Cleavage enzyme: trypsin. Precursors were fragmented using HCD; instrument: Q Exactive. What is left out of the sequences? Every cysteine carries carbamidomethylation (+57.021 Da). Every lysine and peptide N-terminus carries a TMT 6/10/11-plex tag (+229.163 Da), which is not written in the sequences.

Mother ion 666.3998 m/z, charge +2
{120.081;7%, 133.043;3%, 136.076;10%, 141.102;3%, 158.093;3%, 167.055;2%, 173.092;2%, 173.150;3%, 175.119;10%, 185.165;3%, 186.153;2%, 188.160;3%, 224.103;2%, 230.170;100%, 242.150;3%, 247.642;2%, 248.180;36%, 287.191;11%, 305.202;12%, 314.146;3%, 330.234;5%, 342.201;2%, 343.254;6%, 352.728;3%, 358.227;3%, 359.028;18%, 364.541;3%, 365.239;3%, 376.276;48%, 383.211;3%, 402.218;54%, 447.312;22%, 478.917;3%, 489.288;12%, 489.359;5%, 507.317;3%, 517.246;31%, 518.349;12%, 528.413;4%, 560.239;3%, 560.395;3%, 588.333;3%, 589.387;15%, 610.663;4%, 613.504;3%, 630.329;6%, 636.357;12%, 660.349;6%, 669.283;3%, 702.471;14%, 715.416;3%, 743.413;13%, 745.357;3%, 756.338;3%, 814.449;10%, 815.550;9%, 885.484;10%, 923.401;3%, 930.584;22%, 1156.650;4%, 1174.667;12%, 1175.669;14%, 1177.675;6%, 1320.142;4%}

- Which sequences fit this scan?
  * GN[+0.9840]DIIAAAK | 99%

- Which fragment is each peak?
  230.170  tag ion
402.218  b2
376.276  y1
517.246  b3
930.584  y7
447.312  y2
589.387  y4
702.471  y5
743.413  b5
518.349  y3
287.191  b1
885.484  b7
814.449  b6
815.550  y6
630.329  b4
715.416  a5
342.201  internal-DII

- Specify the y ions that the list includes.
  y1, y2, y3, y4, y5, y6 and y7.

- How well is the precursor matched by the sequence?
  m/z (calc) = 666.4004; error = -0.9 ppm.

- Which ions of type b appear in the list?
  b1, b2, b3, b4, b5, b6 and b7.